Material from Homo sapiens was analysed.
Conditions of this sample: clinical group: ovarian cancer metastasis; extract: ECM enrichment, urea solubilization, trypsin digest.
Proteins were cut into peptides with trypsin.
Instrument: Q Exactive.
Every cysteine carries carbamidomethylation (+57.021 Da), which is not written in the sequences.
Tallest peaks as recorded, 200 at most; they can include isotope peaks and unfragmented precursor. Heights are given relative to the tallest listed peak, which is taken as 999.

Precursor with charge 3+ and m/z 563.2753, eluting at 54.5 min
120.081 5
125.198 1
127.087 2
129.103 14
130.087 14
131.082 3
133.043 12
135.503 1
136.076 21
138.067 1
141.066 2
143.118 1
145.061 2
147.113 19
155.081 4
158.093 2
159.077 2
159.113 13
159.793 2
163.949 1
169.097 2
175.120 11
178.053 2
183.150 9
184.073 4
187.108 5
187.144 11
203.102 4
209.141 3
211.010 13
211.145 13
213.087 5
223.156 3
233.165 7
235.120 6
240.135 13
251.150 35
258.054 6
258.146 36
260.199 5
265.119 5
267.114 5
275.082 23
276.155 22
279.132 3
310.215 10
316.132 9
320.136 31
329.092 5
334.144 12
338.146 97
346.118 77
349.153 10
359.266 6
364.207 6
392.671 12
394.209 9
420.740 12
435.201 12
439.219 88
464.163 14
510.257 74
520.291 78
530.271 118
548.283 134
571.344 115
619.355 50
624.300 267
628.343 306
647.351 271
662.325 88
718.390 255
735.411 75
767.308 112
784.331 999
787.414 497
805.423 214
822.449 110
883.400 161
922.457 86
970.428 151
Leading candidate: EAHPLVASVCNAYEK
Posterior probability: 99%
Mods: only the fixed ones
Mass error: +0.3 ppm
Intensity explained: 80%
Cleavages seen: 12 of 14
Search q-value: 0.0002
Organism: Homo sapiens
Precursor neutral mass: 1686.804 Da
Residues whose order the peaks leave open: E1-H3
Peaks accounted for: 147.113: y1; 276.155: y2; 439.219: y3; 510.257: y4; 624.300: y5; 784.331: y6; 392.671: y6²⁺; 883.400: y7; 970.428: y8; 338.146: b3; 435.201: b4; 548.283: b5; 647.351: b6; 718.390: b7; 805.423: b8; 129.103: y1-H2O; 130.087: y1-NH3; 258.146: y2-H2O; 767.308: y6-NH3; 320.136: b3-H2O; 530.271: b5-H2O; 787.414: b8-H2O; 394.209: b8-H2O²⁺; 520.291: a5; 619.355: a6; 131.082: internal AS-CO; 141.066: internal AS-H2O; 159.077: internal AS; 159.113: internal SV-CO; 169.097: internal SV-H2O; 183.150: internal PL-CO; 187.108: internal SV; 211.145: internal PL; 235.120: internal HP; 275.082: internal CN; 310.215: internal PLV; 346.118: internal CNA; 349.153: internal NAY; 133.043: Imm-C(cam); 136.076: Imm-Y